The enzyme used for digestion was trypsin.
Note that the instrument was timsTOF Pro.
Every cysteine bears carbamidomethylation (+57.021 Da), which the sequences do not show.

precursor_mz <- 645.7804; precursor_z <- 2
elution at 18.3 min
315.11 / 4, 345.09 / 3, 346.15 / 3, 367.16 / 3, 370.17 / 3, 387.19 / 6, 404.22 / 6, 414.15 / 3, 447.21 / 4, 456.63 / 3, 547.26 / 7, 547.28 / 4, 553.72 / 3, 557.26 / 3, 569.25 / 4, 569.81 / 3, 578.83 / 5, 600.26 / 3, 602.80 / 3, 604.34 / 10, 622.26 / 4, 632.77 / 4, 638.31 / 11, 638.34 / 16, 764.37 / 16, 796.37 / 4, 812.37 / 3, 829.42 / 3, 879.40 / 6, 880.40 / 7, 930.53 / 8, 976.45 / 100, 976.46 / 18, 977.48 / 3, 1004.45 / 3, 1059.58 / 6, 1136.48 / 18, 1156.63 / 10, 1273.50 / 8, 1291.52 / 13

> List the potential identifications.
{"GPCPDCSITQR": "confident"}

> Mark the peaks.
404.22: y3, 604.34: y5, 764.37: y6, 879.40: y7, 976.45: y8, 1136.48: y9, 315.11: b3, 387.19: y3-NH3, 880.40: y7 M+1

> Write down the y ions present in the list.
y3, y5, y6, y7, y8 and y9.

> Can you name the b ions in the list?
b3.

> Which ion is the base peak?
mz=976.45; ion=y8; description=the last 8 residues (PDCSITQR), charge 1+